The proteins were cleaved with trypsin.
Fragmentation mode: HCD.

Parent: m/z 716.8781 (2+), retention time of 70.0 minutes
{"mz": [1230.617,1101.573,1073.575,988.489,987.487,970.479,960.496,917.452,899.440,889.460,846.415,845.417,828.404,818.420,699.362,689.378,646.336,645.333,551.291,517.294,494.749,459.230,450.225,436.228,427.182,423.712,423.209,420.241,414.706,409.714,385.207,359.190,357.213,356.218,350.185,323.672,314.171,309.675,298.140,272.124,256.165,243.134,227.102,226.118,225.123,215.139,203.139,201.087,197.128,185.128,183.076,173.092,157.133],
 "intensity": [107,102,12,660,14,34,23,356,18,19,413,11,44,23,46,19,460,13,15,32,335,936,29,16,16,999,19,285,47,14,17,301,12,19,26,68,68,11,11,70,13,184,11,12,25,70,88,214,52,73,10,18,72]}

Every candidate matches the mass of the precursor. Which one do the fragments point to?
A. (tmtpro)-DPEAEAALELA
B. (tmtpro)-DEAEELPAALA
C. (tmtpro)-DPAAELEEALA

Option: A; peptide: (tmtpro)-DPEAEAALELA. Ion types: b and y; matched: 9 for A, 3 for B and 6 for C.

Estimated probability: 99%
Explained peaks: 203.139 y2 +LA | 420.241 b1 +(tmtpro)-D | 517.294 b2 +P | 646.336 b3 +E | 846.415 b5 +AE | 917.452 b6 +A | 988.489 b7 +A | 1101.573 b8 +L | 1230.617 b9 +E | 185.128 y2-H2O | 314.171 y3-H2O | 699.362 b4-H2O | 828.404 b5-H2O | 899.440 b6-H2O | 970.479 b7-H2O | 818.420 a5 | 889.460 a6 | 960.496 a7 | 1073.575 a8 | 173.092 internal EA-CO | 183.076 internal EA-H2O | 201.087 internal EA | 215.139 internal LE-CO | 225.123 internal LE-H2O | 227.102 internal PE | 243.134 internal LE | 256.165 internal AAL | 272.124 internal AEA | 298.140 internal PEA | 356.218 internal LEL | 385.207 internal EAAL | 427.182 internal PEAE